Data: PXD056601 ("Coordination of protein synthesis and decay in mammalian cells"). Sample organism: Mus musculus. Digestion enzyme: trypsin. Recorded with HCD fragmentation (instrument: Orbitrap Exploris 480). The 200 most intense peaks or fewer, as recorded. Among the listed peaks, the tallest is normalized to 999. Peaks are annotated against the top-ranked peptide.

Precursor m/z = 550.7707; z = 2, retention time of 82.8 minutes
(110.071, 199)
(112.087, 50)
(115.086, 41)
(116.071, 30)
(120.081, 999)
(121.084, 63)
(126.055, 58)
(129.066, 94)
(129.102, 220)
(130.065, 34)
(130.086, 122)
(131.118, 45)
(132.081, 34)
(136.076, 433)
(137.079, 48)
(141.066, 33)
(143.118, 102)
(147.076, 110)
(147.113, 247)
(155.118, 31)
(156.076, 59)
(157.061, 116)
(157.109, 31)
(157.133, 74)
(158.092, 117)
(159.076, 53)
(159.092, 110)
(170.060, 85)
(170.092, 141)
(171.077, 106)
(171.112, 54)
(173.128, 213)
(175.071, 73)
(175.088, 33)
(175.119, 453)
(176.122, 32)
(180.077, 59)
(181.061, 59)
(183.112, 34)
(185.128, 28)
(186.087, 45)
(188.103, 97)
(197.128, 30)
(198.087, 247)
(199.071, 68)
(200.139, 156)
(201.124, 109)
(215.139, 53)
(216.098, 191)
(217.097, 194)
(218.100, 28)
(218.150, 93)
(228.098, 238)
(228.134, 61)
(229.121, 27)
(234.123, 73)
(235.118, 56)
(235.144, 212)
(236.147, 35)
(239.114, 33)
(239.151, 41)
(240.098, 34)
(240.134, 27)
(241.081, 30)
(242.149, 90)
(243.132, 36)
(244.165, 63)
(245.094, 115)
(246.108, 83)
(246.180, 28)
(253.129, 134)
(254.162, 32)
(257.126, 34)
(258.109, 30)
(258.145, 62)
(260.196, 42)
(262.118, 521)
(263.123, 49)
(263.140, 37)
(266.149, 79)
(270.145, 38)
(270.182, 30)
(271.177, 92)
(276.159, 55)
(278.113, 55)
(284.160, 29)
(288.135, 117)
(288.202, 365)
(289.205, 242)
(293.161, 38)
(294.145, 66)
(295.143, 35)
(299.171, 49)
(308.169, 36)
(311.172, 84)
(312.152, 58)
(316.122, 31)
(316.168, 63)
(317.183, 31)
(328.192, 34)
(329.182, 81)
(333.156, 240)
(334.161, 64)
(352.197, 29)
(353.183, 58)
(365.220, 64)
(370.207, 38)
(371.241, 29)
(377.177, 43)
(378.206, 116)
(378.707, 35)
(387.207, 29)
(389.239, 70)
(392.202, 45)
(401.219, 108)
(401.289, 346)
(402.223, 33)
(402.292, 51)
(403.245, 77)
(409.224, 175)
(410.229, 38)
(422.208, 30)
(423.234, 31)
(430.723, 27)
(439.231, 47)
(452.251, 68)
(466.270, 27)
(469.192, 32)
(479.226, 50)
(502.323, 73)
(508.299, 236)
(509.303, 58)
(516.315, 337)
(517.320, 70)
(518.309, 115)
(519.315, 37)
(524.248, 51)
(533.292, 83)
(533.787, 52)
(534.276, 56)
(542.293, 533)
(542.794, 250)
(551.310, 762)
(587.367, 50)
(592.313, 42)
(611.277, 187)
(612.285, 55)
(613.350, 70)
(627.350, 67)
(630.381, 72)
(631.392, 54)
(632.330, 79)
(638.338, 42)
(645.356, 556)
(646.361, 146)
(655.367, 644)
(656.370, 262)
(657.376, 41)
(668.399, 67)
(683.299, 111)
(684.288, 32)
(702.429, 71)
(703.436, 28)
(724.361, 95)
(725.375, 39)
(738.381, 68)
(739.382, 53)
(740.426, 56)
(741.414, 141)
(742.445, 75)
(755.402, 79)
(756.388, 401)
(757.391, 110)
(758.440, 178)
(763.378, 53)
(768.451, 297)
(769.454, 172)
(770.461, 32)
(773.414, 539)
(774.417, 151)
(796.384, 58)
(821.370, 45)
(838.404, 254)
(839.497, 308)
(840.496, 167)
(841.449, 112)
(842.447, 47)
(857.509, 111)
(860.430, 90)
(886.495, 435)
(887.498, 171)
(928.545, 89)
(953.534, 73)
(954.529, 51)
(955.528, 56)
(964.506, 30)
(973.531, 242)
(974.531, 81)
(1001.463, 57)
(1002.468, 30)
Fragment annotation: 175.12 y1 +R | 524.25 y4 +DFS | 611.28 y5 +S | 724.36 y6 +I | 838.40 y7 +N | 1001.46 y8 +Y | 263.14 b2 +VY | 377.18 b3 +N | 157.11 y1-H2O | 158.09 y1-NH3 | 235.14 a2 | 112.09 imm R-NH3 | 120.08 imm F | 136.08 imm Y | 121.08 imm F iso1 | 137.08 imm Y iso1 | 176.12 y1 iso1 | 236.15 a2 iso1 | 612.29 y5 iso1 | 1002.47 y8 iso1
Match: VYNISDFSR, 99%
Chemical formula: C49H73N13O16
Monoisotopic mass: 1099.5298 Da
Backbone bonds with an ion: 6 of 8
Neutral mass: 1099.527 Da